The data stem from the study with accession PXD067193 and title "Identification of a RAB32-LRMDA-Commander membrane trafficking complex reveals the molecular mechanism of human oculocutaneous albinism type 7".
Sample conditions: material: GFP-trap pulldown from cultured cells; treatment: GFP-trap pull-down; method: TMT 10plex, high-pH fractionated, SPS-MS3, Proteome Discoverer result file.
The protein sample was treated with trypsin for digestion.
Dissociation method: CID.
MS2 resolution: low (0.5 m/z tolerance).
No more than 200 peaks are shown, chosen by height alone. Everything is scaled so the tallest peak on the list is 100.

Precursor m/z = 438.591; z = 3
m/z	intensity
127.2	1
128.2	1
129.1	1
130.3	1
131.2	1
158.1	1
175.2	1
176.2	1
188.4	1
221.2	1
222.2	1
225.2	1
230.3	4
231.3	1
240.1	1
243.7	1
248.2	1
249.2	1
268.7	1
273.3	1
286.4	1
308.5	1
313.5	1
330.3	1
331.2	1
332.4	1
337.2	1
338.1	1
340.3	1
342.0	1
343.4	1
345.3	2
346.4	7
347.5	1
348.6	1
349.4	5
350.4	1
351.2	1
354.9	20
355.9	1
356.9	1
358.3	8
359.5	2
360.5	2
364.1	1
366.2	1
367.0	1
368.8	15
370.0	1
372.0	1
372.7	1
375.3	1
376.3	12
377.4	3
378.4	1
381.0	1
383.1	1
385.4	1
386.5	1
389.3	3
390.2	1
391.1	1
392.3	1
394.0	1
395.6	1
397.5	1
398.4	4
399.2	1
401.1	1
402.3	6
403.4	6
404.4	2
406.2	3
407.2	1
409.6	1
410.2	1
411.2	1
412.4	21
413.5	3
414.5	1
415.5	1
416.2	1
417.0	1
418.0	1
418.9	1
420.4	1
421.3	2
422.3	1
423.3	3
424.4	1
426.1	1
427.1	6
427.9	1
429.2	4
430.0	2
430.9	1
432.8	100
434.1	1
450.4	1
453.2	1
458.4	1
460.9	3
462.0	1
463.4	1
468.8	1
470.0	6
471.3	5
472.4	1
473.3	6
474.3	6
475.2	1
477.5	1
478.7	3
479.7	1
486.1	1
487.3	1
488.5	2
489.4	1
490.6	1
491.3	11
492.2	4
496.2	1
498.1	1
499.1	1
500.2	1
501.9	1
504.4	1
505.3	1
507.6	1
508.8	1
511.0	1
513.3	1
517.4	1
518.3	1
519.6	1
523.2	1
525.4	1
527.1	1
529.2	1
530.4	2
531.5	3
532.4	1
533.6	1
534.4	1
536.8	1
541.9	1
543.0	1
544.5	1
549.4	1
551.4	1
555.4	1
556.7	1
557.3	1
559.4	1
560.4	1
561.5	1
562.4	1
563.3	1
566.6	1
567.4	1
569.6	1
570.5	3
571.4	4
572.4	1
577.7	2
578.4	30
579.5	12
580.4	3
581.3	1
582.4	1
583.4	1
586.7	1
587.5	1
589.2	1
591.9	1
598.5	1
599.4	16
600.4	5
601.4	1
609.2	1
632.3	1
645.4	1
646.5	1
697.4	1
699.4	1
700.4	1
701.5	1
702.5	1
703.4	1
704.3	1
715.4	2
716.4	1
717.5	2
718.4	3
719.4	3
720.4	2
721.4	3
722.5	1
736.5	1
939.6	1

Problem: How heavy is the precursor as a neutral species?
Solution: Using (m/z − 1.00728) × 3, the mass is 1312.751 Da.

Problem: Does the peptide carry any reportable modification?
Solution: Yes, the peptide has a TMT 6/10/11-plex tag on the N-terminus and a TMT 6/10/11-plex tag on K7.

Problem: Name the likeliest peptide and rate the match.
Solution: (tmt)-LQQHSDK(tmt), 99%

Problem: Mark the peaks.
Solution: [(368.8, "b4^2"), (376.3, "y1"), (377.4, "y1 isotope"), (412.4, "b5^2"), (432.8, "parent-H2O^3"), (470.0, "b6^2"), (471.3, "b2"), (472.4, "b2 isotope"), (473.3, "y2-H2O"), (491.3, "y2"), (492.2, "y2 isotope"), (571.4, "a3"), (578.4, "y3"), (579.5, "y3 isotope"), (599.4, "b3"), (600.4, "b3 isotope"), (718.4, "b4-H2O")]

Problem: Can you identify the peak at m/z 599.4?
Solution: The peak at m/z 599.4 belongs to b3, i.e. the first 3 residues (LQQ), charge 1+.